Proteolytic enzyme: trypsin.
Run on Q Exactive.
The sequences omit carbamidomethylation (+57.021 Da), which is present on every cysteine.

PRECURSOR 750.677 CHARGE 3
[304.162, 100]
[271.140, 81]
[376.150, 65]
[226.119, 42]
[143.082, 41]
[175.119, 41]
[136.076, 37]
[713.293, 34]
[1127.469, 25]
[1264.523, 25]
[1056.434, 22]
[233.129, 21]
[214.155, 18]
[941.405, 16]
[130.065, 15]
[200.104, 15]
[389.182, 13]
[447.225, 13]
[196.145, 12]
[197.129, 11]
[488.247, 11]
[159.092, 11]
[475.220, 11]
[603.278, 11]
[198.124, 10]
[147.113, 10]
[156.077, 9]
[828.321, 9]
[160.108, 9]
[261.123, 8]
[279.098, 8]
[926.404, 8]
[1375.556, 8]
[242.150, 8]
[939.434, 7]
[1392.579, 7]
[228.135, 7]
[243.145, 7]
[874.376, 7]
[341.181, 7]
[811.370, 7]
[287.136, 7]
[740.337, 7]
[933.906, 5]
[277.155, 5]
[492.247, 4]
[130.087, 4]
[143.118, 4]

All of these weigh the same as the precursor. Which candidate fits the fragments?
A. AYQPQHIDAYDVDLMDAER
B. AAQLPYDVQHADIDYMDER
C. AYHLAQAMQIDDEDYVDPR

B. Matched fragment ions of the b and y series: 2 for A, 12 for B and 1 for C.

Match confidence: 99%
Fragment ions: 136.076: imm Y, 143.082: b2, 175.119: y1, 200.104: int. AQ, 214.155: int. QL-CO, 228.135: int. VQ, 233.129: int. PY-CO, 242.150: int. QL, 243.145: a3, 261.123: int. PY, 271.140: b3, 279.098: int. YD, 287.136: y2-NH3, 304.162: y2, 376.150: int. PYD, 475.220: int. PYDV, 603.278: int. PYDVQ, 713.293: y5, 740.337: int. PYDVQH, 828.321: y6, 933.906: y15++, 941.405: y7, 1056.434: y8, 1127.469: y9, 1264.523: y10, 1375.556: y11-NH3, 1392.579: y11